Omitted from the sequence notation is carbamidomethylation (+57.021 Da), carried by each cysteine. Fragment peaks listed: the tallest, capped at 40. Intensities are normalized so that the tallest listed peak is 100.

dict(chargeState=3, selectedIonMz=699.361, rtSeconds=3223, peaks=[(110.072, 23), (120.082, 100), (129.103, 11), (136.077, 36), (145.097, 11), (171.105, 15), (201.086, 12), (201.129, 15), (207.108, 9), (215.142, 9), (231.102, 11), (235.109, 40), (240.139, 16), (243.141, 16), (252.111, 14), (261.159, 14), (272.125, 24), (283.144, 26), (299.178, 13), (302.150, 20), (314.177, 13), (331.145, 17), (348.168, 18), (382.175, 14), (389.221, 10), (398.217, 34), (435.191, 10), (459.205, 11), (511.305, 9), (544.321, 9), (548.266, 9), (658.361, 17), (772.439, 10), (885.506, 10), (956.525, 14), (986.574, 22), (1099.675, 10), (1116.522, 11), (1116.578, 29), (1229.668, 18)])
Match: ATFYAAEIICGLQFLHNK (0.90)
Molecular formula: C97H146N24O26S
Calculated monoisotopic mass: 2095.0561 Da
Intensity explained: 67%
Organism: Oryctolagus cuniculus
Stretches of unproven order: A1-I8, G11-Q13, N17-K18
Labelled peaks:
| m/z | ion |
|---|---|
| 120.082 | imm(F) |
| 235.109 | int(YA) |
| 136.077 | imm(Y) |
| 398.217 | y3 |
| 1116.578 | y9 |
| 272.125 | int(AAE) |
| 110.072 | imm(H) |
| 302.150 | b3-H2O |
| 1229.668 | y10 |
| 658.361 | y5 |
| 331.145 | int(ICG) |
| 261.159 | y2 |
| 252.111 | int(HN) |
| 956.525 | y8 |
| 299.178 | int(GLQ) |
| 314.177 | int(AEI) |
| 459.205 | int(CGLQ) |
| 129.103 | y1-H2O |
| 145.097 | a2 |
| 435.191 | int(YAAE) |
| 389.221 | int(LQF) |
| 511.305 | y4 |

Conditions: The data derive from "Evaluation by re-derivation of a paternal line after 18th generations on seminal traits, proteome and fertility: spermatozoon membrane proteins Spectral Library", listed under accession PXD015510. The biological material was derived from Oryctolagus cuniculus cuniculus. Sample details: strain: paternal line R; material: spermatozoa. Proteins were proteolysed with trypsin. Instrument of acquisition: TripleTOF 5600.